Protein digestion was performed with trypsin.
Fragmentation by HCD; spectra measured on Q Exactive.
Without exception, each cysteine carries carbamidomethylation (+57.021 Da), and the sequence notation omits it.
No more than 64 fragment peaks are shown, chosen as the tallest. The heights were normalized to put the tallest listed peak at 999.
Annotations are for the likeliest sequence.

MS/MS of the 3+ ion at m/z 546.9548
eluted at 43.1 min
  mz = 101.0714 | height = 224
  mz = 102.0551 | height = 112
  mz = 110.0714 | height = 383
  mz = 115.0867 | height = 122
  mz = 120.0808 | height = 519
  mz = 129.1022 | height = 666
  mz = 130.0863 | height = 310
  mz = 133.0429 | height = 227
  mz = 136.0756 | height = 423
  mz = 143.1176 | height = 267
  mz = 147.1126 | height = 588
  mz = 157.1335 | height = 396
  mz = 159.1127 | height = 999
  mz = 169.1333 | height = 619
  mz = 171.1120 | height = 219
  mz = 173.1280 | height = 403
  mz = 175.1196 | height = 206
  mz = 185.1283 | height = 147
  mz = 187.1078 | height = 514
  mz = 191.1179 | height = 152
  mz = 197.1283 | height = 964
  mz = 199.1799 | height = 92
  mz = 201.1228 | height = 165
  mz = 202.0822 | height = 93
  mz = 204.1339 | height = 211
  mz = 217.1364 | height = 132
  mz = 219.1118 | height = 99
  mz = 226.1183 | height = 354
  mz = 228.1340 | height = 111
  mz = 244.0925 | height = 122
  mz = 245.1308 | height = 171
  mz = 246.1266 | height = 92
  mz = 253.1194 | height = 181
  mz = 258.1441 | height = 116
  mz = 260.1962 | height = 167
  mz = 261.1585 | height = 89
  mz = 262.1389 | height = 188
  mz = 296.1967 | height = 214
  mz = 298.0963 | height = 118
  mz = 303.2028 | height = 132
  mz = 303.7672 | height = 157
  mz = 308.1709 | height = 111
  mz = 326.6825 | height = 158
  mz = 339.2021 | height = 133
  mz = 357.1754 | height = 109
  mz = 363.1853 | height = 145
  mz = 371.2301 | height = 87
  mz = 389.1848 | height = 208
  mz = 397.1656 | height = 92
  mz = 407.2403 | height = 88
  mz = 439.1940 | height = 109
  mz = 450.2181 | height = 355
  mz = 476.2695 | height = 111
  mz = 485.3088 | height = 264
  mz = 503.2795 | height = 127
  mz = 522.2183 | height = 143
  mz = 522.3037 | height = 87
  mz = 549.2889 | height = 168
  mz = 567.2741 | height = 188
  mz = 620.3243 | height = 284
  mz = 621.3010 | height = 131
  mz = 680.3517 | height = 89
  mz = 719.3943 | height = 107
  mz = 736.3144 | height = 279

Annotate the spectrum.
101.0714 (imm Q), 110.0714 (imm H), 129.1022 (y1-H2O), 130.0863 (y1-NH3), 133.0429 (imm C(cam)), 143.1176 (a2), 147.1126 (y1), 171.1120 (b2), 260.1962 (y2), 371.2301 (y3-NH3), 407.2403 (b4), 485.3088 (y4), 567.2741 (b5), 680.3517 (b6)

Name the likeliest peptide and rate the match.
VAVHCILSNCPQLK, firm

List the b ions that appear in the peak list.
b2, b4, b5 and b6.

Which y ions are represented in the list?
y1, y2 and y4.

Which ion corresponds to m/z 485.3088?
m/z 485.3088 = y4; the last 4 residues (PQLK), charge 1+.